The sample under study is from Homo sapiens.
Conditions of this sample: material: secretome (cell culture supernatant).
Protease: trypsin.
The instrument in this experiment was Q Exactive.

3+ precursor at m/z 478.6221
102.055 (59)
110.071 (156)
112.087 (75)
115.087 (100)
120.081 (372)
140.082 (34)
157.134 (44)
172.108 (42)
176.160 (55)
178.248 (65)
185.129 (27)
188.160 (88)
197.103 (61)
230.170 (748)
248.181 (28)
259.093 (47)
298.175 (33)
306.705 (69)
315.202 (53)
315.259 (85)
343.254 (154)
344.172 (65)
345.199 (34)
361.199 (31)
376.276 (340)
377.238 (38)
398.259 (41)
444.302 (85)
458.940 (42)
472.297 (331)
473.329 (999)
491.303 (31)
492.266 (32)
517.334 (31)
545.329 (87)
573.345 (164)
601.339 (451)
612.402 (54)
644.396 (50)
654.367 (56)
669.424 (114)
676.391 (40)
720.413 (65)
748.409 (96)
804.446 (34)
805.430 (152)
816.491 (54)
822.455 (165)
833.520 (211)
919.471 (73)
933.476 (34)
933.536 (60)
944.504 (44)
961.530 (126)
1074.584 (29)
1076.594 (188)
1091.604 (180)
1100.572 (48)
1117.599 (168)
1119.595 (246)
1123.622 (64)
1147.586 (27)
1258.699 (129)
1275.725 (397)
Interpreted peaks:
Imm-E	102.055
Imm-R-NH3	112.087
Imm-F	120.081
tag ion	230.170
EE internal	259.093
y3-NH3++	306.705
a1+	315.259
b1+	343.254
FGR internal	361.199
y1+	376.276
a2+	444.302
b2+	472.297
y2+	473.329
a3+	573.345
b3+	601.339
y3-NH3+	612.402
y4-NH3+	669.424
a4+	720.413
b4+	748.409
b5+	805.430
y5-NH3+	816.491
y5+	833.520
a6+	933.536
b6-NH3+	944.504
b6+	961.530
y7-NH3+	1074.584
y7+	1091.604
Putative IDs: {"(+229.16)-LEEFGRPK(+229.16)": "near certain, 99%"}
Modifications: a TMT 6/10/11-plex tag on the N-terminus and a TMT 6/10/11-plex tag on K8; Formula: C60[13C]8H110N14[15N]2O17; Monoisotopic mass: 1432.8444 Da; Bond coverage: 7 of 7; Protein match: Guanine nucleotide exchange factor VAV2 (VAV2, P52735); Residues: 400-407